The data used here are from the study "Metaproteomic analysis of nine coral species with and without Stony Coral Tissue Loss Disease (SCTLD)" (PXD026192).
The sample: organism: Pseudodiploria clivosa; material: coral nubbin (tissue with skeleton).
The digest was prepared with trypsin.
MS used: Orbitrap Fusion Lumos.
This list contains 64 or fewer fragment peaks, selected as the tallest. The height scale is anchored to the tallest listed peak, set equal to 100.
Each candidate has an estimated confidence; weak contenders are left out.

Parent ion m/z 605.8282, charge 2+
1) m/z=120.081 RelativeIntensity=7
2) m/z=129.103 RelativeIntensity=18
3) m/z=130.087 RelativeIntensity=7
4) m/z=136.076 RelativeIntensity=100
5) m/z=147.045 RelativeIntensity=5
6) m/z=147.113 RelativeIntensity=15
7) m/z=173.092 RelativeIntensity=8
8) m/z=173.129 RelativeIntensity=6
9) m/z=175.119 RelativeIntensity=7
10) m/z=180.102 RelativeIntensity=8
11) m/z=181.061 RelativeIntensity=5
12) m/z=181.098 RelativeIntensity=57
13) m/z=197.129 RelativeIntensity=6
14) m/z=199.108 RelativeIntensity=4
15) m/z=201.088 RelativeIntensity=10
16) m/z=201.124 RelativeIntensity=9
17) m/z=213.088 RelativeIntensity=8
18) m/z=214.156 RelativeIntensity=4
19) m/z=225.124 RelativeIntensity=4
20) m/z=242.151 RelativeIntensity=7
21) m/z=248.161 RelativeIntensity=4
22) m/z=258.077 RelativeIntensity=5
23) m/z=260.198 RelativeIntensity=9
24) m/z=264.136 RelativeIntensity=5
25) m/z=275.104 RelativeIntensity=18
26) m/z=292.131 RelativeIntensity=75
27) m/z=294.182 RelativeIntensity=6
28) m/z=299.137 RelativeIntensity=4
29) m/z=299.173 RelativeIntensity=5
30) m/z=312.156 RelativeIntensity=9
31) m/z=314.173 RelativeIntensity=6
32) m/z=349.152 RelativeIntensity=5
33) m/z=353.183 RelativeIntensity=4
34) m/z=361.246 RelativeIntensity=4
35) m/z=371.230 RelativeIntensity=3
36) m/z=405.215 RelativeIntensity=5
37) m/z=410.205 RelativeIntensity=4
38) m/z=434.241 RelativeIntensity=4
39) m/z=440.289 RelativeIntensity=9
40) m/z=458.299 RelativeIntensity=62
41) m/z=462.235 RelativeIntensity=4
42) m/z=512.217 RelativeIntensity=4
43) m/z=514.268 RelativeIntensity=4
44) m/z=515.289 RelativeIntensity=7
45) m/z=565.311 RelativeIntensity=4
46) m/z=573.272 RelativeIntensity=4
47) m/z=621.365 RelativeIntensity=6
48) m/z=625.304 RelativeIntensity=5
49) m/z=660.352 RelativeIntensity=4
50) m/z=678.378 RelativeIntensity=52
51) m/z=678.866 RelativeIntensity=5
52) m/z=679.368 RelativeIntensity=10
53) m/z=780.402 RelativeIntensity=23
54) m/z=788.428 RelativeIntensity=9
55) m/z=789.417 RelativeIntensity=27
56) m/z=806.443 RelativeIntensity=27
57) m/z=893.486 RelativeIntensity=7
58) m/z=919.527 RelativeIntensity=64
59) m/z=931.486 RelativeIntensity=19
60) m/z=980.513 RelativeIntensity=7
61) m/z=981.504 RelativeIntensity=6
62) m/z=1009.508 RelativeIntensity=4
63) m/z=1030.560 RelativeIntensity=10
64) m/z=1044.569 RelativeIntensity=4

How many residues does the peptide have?
Its length is 10 residues.

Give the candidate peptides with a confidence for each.
YQIQGYPTIK
How sure: 0.99

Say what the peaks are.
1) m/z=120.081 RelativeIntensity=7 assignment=?
2) m/z=129.103 RelativeIntensity=18 assignment=y1-H2O
3) m/z=130.087 RelativeIntensity=7 assignment=y1-NH3
4) m/z=136.076 RelativeIntensity=100 assignment=imm. Y
5) m/z=147.045 RelativeIntensity=5 assignment=?
6) m/z=147.113 RelativeIntensity=15 assignment=y1
7) m/z=173.092 RelativeIntensity=8 assignment=?
8) m/z=173.129 RelativeIntensity=6 assignment=?
9) m/z=175.119 RelativeIntensity=7 assignment=?
10) m/z=180.102 RelativeIntensity=8 assignment=?
11) m/z=181.061 RelativeIntensity=5 assignment=?
12) m/z=181.098 RelativeIntensity=57 assignment=int(PT-H2O)
13) m/z=197.129 RelativeIntensity=6 assignment=?
14) m/z=199.108 RelativeIntensity=4 assignment=int(PT)
15) m/z=201.088 RelativeIntensity=10 assignment=?
16) m/z=201.124 RelativeIntensity=9 assignment=?
17) m/z=213.088 RelativeIntensity=8 assignment=?
18) m/z=214.156 RelativeIntensity=4 assignment=int(QI-CO)
19) m/z=225.124 RelativeIntensity=4 assignment=?
20) m/z=242.151 RelativeIntensity=7 assignment=int(QI)
21) m/z=248.161 RelativeIntensity=4 assignment=?
22) m/z=258.077 RelativeIntensity=5 assignment=?
23) m/z=260.198 RelativeIntensity=9 assignment=y2
24) m/z=264.136 RelativeIntensity=5 assignment=a2
25) m/z=275.104 RelativeIntensity=18 assignment=b2-NH3
26) m/z=292.131 RelativeIntensity=75 assignment=b2
27) m/z=294.182 RelativeIntensity=6 assignment=?
28) m/z=299.137 RelativeIntensity=4 assignment=?
29) m/z=299.173 RelativeIntensity=5 assignment=int(IQG)
30) m/z=312.156 RelativeIntensity=9 assignment=?
31) m/z=314.173 RelativeIntensity=6 assignment=?
32) m/z=349.152 RelativeIntensity=5 assignment=int(QGY)
33) m/z=353.183 RelativeIntensity=4 assignment=?
34) m/z=361.246 RelativeIntensity=4 assignment=y3
35) m/z=371.230 RelativeIntensity=3 assignment=?
36) m/z=405.215 RelativeIntensity=5 assignment=b3
37) m/z=410.205 RelativeIntensity=4 assignment=?
38) m/z=434.241 RelativeIntensity=4 assignment=?
39) m/z=440.289 RelativeIntensity=9 assignment=y4-H2O
40) m/z=458.299 RelativeIntensity=62 assignment=y4
41) m/z=462.235 RelativeIntensity=4 assignment=int(IQGY)
42) m/z=512.217 RelativeIntensity=4 assignment=?
43) m/z=514.268 RelativeIntensity=4 assignment=?
44) m/z=515.289 RelativeIntensity=7 assignment=y9-H2O(2+)
45) m/z=565.311 RelativeIntensity=4 assignment=?
46) m/z=573.272 RelativeIntensity=4 assignment=b5-NH3
47) m/z=621.365 RelativeIntensity=6 assignment=y5
48) m/z=625.304 RelativeIntensity=5 assignment=?
49) m/z=660.352 RelativeIntensity=4 assignment=?
50) m/z=678.378 RelativeIntensity=52 assignment=y6
51) m/z=678.866 RelativeIntensity=5 assignment=?
52) m/z=679.368 RelativeIntensity=10 assignment=?
53) m/z=780.402 RelativeIntensity=23 assignment=?
54) m/z=788.428 RelativeIntensity=9 assignment=y7-H2O
55) m/z=789.417 RelativeIntensity=27 assignment=y7-NH3
56) m/z=806.443 RelativeIntensity=27 assignment=y7
57) m/z=893.486 RelativeIntensity=7 assignment=?
58) m/z=919.527 RelativeIntensity=64 assignment=y8
59) m/z=931.486 RelativeIntensity=19 assignment=?
60) m/z=980.513 RelativeIntensity=7 assignment=?
61) m/z=981.504 RelativeIntensity=6 assignment=?
62) m/z=1009.508 RelativeIntensity=4 assignment=?
63) m/z=1030.560 RelativeIntensity=10 assignment=y9-NH3
64) m/z=1044.569 RelativeIntensity=4 assignment=?

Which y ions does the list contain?
y1, y2, y3, y4, y5, y6, y7 and y8.